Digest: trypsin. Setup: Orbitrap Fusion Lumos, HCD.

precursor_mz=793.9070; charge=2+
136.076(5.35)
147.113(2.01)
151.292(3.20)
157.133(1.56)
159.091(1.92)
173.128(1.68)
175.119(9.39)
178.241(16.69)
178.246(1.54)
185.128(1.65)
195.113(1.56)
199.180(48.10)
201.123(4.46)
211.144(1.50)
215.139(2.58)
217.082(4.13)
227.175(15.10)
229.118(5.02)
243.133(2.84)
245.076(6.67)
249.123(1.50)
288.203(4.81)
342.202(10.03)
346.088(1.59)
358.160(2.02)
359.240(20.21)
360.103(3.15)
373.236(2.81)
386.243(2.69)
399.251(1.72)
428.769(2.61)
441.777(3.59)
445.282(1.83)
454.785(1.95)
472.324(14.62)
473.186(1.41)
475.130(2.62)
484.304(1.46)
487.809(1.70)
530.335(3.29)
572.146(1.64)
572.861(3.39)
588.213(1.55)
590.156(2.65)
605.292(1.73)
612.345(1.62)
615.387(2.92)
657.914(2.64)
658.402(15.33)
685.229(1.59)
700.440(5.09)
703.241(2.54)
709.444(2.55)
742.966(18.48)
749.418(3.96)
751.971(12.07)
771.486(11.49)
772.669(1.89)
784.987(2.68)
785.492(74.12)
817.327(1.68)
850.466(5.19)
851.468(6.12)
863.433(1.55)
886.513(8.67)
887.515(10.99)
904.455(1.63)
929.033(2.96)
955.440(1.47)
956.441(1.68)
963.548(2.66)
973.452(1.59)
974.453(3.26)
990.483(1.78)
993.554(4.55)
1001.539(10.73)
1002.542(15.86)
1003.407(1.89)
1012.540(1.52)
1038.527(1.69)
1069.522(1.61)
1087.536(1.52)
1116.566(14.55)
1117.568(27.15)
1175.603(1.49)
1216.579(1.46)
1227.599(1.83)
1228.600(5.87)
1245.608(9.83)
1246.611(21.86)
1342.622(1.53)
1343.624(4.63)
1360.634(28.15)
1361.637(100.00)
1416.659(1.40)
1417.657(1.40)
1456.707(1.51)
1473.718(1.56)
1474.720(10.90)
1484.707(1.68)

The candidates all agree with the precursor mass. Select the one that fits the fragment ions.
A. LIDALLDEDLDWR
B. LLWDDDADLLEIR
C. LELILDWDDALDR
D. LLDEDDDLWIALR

D, i.e. LLDEDDDLWIALR. b and y ions that find a matching peak: 6 for A, 6 for B, 3 for C and 15 for D.

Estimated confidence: 99%
Fragment matches: 175.119 [y1+]; 288.203 [y2+]; 359.240 [y3+]; 472.324 [y4+]; 658.402 [y5+]; 771.486 [y6+]; 386.243 [y6++]; 886.513 [y7+]; 1001.539 [y8+]; 1116.566 [y9+]; 1245.608 [y10+]; 1360.634 [y11+]; 1473.718 [y12+]; 227.175 [b2+]; 342.202 [b3+]; 1227.599 [y10-H2O+]; 1342.622 [y11-H2O+]; 199.180 [a2+]; 346.088 [internal DDD]; 358.160 [internal LDE]; 360.103 [internal DED]; 473.186 [internal LDED]; 475.130 [internal DEDD]; 159.091 [immonium W]